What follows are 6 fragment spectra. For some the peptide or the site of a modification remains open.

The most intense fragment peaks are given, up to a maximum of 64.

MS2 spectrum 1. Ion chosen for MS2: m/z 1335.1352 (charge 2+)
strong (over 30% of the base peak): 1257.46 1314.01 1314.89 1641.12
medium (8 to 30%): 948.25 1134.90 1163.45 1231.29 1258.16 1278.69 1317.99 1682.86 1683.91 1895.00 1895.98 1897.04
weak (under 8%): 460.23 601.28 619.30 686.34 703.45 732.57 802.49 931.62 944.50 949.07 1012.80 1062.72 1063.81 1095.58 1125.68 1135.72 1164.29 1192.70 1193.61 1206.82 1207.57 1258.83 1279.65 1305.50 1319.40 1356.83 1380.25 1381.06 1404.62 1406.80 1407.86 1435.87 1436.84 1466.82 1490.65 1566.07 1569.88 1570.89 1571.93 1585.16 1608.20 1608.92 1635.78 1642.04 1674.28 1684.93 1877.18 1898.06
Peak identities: y4 = 460.23, y6 = 703.45, y7 = 802.49, y8 = 931.62, y9 = 1062.72, y11 = 1278.69, y12 = 1406.80, y13 = 1569.88, y14 = 1682.86, y16 = 1895.00, y16 2+ = 948.25, y17 2+ = 1012.80, y19 2+ = 1134.90, y20 2+ = 1163.45, y21 2+ = 1206.82, y22 2+ = 1257.46, y6-NH3 = 686.34, y9 isotope = 1063.81, y11 isotope = 1279.65, y12 isotope = 1407.86, y13 isotope = 1570.89, y14 isotope = 1683.91, y16 isotope = 1895.98
Candidate: (carb)-ITSGPFEPDLYKSEMEVQDAELK (confidence 0.85)
Modifications: carbamylation on the N-terminus; Chemical formula: C117H181N27O42S; Cleavages seen: 15 of 22; Precursor neutral mass: 2668.256 Da

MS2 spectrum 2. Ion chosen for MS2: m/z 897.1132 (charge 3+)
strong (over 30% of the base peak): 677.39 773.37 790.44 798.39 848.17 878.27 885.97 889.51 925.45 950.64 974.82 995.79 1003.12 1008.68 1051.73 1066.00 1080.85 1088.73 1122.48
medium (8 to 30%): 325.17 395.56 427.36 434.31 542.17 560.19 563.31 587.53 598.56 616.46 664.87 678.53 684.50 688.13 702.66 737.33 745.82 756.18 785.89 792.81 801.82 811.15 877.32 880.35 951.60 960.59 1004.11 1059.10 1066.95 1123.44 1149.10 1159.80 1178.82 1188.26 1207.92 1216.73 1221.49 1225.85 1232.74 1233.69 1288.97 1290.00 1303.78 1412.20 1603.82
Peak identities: y3 = 434.31, y4 = 563.31, y5 = 677.39, y6 = 790.44, y7 = 889.51, y8 = 960.59, y9 = 1088.73, y14 2+ = 785.89, b11 = 1232.74, b12 = 1303.78, b13 2+ = 688.13, b15 2+ = 801.82, b18 2+ = 950.64, b3-H2O = 325.17, b6-H2O = 684.50, y5 isotope = 678.53
Candidate: (cam)-IATLDMSSDQIAANLQAVINEVC(cam)R (confidence 0.70)
Precursor neutral mass: 2688.318 Da

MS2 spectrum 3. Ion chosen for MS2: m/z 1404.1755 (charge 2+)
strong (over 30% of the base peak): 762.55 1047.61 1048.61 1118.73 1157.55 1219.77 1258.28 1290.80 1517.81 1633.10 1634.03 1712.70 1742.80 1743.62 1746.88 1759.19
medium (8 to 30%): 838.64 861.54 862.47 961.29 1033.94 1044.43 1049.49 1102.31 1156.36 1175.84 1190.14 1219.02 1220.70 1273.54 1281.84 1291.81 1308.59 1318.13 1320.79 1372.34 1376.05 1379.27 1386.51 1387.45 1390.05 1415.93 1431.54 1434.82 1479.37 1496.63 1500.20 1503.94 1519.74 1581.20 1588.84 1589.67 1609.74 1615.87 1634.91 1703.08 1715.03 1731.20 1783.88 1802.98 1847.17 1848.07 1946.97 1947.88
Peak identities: y8 = 762.55, y9 = 861.54, y10 = 1047.61, y11 = 1118.73, y12 = 1219.77, y13 = 1290.80, y16 = 1633.10, y18 = 1847.17, b13 = 1517.81, b14 = 1588.84, b17 = 1946.97, b9-H2O = 1044.43, b10-H2O = 1157.55, y10 isotope = 1048.61, y12 isotope = 1220.70, y13 isotope = 1291.81, b14 isotope = 1589.67, y16 isotope = 1634.03, y18 isotope = 1848.07, b17 isotope = 1947.88
Candidate: (carb)-MQDLDEDATLTQLATAWVSLATGGEK (confidence 0.30)
Precursor neutral mass: 2806.336 Da

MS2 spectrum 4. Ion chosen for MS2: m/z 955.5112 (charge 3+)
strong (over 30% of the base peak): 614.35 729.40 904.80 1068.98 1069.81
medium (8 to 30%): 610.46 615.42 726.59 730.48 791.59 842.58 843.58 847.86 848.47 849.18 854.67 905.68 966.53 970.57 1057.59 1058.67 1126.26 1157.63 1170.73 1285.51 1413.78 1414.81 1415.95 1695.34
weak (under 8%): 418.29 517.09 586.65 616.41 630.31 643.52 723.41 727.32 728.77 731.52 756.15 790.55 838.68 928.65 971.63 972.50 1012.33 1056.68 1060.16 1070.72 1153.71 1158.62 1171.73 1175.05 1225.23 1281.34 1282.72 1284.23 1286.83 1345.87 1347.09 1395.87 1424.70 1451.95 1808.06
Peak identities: y3 = 418.29, y5 = 614.35, y7 = 842.58, y8 = 970.57, y9 = 1057.59, y10 = 1170.73, y13 = 1451.95, y13 2+ = 726.59, y14 2+ = 790.55, y15 2+ = 854.67, b6 = 630.31, b10 = 1056.68, b11 = 1157.63, b12 2+ = 643.52, b13 = 1413.78, b14 2+ = 756.15, b15 2+ = 791.59, b16 2+ = 847.86, b17 = 1808.06, b17 2+ = 904.80, b19 2+ = 1012.33, b21 2+ = 1126.26, b24 2+ = 1281.34, b25 2+ = 1345.87, y10-NH3 = 1153.71, b13-H2O = 1395.87, y6 or b7 = 729.40, y19 2+ or b20 2+ = 1068.98, y5 isotope = 615.42, y7 isotope = 843.58, y8 isotope = 971.63, y9 isotope = 1058.67, b11 isotope = 1158.62, y10 isotope = 1171.73, b13 isotope = 1414.81
Candidate: (carb)-AAMEALVVEVTKQPAIISQLDPVNER (confidence 0.60)
Precursor neutral mass: 2863.512 Da

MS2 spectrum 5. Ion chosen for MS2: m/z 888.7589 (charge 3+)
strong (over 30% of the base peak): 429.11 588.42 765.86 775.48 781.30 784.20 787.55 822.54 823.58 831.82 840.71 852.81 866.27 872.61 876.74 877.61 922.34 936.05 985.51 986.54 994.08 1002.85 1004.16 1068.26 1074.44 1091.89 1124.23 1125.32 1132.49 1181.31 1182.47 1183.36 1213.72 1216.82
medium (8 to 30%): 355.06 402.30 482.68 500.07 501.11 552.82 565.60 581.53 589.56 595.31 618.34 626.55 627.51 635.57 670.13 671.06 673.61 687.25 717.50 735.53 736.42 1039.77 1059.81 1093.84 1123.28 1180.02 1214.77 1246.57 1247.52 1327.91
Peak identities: y4 = 588.42, y5 = 735.53, y6 = 822.54, y7 = 985.51, y9 = 1213.72, y17 2+ = 1004.16, y18 2+ = 1068.26, y22 2+ = 1246.57, b9 = 866.27, b14 2+ = 670.13, b16 2+ = 784.20, b17 2+ = 840.71, b18 2+ = 922.34, y3 or b5 = 402.30, y5-H2O or b15-H2O 2+ = 717.50, b21-H2O 2+ or y19-H2O 2+ = 1123.28, y19 2+ or b21 2+ = 1132.49, y4 isotope = 589.56, y7 isotope = 986.54, y9 isotope = 1214.77
Candidate: ATGATQQDANASSLLDIYSFWLNR + a sodium ion in place of a proton (+21.982 Da) (site open) (confidence 0.40)
Precursor neutral mass: 2663.255 Da

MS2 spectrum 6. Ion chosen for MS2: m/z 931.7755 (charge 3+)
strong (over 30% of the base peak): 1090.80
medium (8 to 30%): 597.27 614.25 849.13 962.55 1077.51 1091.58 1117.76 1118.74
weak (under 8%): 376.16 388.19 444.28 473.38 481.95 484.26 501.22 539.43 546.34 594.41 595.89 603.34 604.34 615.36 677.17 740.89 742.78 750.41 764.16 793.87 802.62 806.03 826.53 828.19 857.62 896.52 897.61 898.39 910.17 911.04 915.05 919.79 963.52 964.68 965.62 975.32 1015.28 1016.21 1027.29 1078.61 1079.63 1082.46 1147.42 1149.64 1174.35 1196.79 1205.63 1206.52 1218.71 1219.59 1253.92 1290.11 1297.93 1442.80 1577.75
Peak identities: y4 = 376.16, y6 = 546.34, y7 = 603.34, y8 = 750.41, y10 = 962.55, y10 2+ = 481.95, y11 = 1077.51, y11 2+ = 539.43, y12 = 1205.63, y16 2+ = 849.13, y20 2+ = 1090.80, b4 = 388.19, b5 = 501.22, b6 = 614.25, b8 = 897.61, b6-NH3 = 597.27, y7 isotope = 604.34, b6 isotope = 615.36, y10 isotope = 963.52, y11 isotope = 1078.61, y12 isotope = 1206.52
Candidate: (cam)-ASGDLIPWTVSEQFQDPDFGGLSGGR (confidence 0.65) / ASGD(cam)LIPWTVSEQFQDPDFGGLSGGR (confidence 0.10)
Precursor neutral mass: 2792.305 Da

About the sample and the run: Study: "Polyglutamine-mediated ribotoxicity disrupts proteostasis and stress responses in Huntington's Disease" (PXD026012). Species in the dataset: Homo sapiens and Mus musculus. Protease for the digest: trypsin. Fragment masses are of low resolution, good to about 0.5 m/z.